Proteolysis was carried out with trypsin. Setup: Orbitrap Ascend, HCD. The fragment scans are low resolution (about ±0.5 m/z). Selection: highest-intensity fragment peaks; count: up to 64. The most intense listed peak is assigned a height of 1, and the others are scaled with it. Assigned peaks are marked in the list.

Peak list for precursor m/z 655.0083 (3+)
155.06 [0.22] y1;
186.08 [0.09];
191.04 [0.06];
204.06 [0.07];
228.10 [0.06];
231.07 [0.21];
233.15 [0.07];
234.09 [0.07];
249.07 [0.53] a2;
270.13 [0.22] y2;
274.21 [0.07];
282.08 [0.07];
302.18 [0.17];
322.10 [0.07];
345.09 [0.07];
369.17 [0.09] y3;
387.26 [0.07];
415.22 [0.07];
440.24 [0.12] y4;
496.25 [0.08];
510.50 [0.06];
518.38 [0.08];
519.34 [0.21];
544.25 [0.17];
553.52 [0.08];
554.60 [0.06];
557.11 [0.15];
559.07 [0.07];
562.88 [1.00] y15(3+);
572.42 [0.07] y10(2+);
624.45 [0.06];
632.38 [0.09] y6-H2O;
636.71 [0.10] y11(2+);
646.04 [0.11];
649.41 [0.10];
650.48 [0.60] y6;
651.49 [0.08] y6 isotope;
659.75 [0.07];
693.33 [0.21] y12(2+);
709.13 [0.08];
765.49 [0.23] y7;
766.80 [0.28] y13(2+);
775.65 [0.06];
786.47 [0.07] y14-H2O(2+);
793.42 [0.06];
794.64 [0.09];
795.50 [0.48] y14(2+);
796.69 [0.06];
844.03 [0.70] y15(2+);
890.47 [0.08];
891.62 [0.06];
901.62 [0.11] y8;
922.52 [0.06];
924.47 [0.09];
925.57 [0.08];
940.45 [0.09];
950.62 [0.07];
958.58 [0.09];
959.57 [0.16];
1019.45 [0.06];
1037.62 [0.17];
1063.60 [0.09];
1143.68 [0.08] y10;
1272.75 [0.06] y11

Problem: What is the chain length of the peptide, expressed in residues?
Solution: Number of residues: 17.

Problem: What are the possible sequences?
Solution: {"EFPGFLENQK(+8)DPLAVDK(+8)": "99%"}

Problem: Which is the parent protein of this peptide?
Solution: Protein S100-A10 (S100A10, P60903), residues 38 to 54.